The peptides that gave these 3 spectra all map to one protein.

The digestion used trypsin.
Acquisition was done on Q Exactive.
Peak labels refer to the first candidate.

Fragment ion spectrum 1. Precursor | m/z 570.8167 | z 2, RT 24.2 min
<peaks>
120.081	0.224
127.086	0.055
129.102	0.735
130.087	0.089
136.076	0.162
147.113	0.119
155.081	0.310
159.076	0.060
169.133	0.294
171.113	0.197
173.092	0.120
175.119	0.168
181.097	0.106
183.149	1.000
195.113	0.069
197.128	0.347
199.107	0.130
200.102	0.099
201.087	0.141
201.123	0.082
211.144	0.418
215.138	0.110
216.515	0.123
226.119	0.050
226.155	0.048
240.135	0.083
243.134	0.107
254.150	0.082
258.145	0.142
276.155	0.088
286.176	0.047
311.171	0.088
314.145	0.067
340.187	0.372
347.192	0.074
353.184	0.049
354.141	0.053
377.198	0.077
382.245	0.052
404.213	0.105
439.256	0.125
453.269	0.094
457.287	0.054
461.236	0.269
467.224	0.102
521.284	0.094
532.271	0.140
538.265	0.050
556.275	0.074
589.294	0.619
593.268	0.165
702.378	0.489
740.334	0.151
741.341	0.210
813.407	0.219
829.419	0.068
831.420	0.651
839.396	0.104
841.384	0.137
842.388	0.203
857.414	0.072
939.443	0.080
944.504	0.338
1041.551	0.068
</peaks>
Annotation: 147.11 -> y1 +K | 276.16 -> y2 +E | 347.19 -> y3 +A | 404.21 -> y4 +G | 461.24 -> y5 +G | 532.27 -> y6 +A | 589.29 -> y7 +G | 702.38 -> y8 +L | 831.42 -> y9 +E | 944.50 -> y10 +I | 1041.55 -> y11 +P | 521.28 -> y11++ | 197.13 -> b2 +VP | 439.26 -> b4 +IE | 129.10 -> y1-H2O | 130.09 -> y1-NH3 | 258.15 -> y2-H2O | 813.41 -> y9-H2O | 169.13 -> a2 | 340.19 -> int. PIE | 453.27 -> int. PIEL
Ranked matches:
* VPIELGAGGAEK | 0.99

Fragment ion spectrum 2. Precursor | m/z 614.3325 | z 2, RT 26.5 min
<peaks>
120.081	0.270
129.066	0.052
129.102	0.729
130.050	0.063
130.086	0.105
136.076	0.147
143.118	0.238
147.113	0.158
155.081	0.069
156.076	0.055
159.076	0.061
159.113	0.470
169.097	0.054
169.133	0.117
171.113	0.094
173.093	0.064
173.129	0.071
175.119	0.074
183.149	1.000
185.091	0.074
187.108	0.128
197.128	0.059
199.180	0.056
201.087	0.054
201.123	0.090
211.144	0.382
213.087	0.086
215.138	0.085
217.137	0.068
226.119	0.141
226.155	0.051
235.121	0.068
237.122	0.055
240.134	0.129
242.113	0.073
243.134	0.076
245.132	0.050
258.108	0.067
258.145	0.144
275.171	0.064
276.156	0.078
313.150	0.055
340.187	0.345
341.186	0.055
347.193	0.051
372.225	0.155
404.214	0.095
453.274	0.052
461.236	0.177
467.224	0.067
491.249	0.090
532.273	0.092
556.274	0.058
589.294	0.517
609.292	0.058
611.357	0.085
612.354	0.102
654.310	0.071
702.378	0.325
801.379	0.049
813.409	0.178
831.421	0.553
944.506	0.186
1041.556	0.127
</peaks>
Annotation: 147.11 -> y1 +K | 276.16 -> y2 +E | 347.19 -> y3 +A | 404.21 -> y4 +G | 461.24 -> y5 +G | 532.27 -> y6 +A | 589.29 -> y7 +G | 702.38 -> y8 +L | 831.42 -> y9 +E | 944.51 -> y10 +I | 1041.56 -> y11 +P | 187.11 -> b2 +SV | 129.10 -> y1-H2O | 130.09 -> y1-NH3 | 258.15 -> y2-H2O | 813.41 -> y9-H2O | 169.10 -> b2-H2O | 159.11 -> a2 | 258.11 -> int. GAE | 340.19 -> int. PIE | 453.27 -> int. PIEL
Ranked matches:
* SVPIELGAGGAEK | 0.99

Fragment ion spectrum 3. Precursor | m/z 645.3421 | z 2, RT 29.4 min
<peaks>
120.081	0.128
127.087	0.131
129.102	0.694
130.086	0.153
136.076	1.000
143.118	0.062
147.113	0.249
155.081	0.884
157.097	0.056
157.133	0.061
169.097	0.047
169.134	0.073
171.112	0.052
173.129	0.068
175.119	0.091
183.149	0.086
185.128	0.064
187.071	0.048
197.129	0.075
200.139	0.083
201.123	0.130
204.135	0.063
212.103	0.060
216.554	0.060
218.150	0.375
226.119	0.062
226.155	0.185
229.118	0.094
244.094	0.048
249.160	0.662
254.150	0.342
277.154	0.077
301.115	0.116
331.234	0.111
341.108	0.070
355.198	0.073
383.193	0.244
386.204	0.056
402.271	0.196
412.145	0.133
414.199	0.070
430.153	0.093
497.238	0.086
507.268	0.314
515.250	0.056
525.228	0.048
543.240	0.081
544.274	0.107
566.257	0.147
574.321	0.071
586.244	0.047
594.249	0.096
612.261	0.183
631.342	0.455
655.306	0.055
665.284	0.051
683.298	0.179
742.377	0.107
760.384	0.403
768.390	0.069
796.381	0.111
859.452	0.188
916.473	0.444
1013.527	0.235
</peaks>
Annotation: 147.11 -> y1 +K | 218.15 -> y2 +A | 331.23 -> y3 +I | 402.27 -> y4 +A | 574.32 -> y6 +GD | 631.34 -> y7 +G | 760.38 -> y8 +E | 859.45 -> y9 +V | 916.47 -> y10 +G | 1013.53 -> y11 +P | 507.27 -> y11++ | 277.15 -> b2 +YL | 129.10 -> y1-H2O | 130.09 -> y1-NH3 | 200.14 -> y2-H2O | 201.12 -> y2-NH3 | 742.38 -> y8-H2O | 249.16 -> a2 | 127.09 -> int. PG-CO | 155.08 -> int. PG | 157.10 -> int. GV | 157.13 -> int. AI-CO | 185.13 -> int. AI | 187.07 -> int. EG | 229.12 -> int. VE | 244.09 -> int. EGG | 254.15 -> int. PGV | 301.12 -> int. GGDA | 383.19 -> int. PGVE | 497.24 -> int. PGVEGG | 136.08 -> imm. Y
Ranked matches:
* YLPGVEGGDAIAK | 0.99

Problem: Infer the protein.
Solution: Malate dehydrogenase (AA0117_g4160, A0A177DKQ6, Alternaria alternata).

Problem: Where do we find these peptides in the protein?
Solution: YLPGVEGGDAIAK (258-270), SVPIELGAGGAEK (278-290), VPIELGAGGAEK (279-290).

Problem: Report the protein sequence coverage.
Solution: The sequence coverage is 26 of 330 residues, equal to 8%.